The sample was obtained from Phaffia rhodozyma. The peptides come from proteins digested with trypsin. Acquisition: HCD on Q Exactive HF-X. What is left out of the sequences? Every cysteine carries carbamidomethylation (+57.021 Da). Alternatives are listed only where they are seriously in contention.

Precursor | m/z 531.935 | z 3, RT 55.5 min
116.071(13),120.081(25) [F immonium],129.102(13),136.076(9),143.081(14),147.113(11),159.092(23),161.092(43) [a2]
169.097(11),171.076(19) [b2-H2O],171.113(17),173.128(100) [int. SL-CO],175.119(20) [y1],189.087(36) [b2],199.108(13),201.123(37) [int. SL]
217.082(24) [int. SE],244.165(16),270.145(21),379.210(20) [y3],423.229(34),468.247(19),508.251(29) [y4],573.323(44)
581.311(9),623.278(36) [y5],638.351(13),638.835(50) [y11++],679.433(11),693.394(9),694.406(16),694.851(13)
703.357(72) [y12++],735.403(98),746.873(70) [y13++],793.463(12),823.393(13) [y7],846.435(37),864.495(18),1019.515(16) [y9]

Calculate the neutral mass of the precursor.
Neutral mass: 1592.783 Da; formula: (m/z − 1.00728) × 3.

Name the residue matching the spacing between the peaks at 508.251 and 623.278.
The residue mass of aspartate (D) is 115.027, which matches the gap of 115.027.

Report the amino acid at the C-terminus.
R, arginine.

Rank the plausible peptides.
TSETRPVSLDEFGR (very strong)

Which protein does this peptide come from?
Mitochondrial/chloroplast ribosomal protein S9 (A0A0F7SLX7), residues 184 to 197.

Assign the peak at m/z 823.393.
The ion observed at m/z 823.393 is y7. It represents the last 7 residues (SLDEFGR), charge 1+.